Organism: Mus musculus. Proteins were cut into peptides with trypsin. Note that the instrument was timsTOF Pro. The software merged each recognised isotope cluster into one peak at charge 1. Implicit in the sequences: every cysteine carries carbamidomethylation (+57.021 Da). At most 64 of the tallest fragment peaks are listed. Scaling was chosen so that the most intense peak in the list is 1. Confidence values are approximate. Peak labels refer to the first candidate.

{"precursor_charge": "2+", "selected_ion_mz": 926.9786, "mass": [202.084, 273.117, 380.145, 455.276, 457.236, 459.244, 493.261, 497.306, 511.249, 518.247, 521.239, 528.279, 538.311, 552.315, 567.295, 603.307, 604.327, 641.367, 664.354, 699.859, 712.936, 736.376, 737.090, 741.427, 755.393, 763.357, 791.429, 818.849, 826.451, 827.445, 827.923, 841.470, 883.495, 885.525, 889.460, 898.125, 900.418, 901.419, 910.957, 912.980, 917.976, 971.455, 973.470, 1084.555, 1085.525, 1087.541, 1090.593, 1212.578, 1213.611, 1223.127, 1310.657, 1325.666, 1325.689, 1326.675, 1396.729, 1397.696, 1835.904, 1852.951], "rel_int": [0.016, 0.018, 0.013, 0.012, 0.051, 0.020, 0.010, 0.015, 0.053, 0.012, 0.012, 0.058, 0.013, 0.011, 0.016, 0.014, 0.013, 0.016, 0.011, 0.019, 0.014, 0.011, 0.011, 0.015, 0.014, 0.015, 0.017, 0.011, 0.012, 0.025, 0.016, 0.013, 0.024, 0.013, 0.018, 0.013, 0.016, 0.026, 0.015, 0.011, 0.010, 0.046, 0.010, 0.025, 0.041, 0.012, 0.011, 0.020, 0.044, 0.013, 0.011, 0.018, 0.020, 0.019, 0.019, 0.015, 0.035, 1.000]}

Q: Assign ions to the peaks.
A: 202.084: b2 | 273.117: b3 | 457.236: b5 | 511.249: b6-NH3 | 528.279: b6 | 641.367: b7 | 755.393: y12++ | 763.357: y5 | 826.451: y14++ | 900.418: y6 | 917.976: parent-H2O++ | 971.455: y7 | 1084.555: y8 | 1090.593: b11 | 1212.578: y9 | 1325.689: y10 | 1396.729: y11 | 1852.951: parent

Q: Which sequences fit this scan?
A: SNAALALQLAHCWLER, confident

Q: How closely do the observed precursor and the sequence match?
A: Expected m/z 926.9780; deviation +0.7 ppm.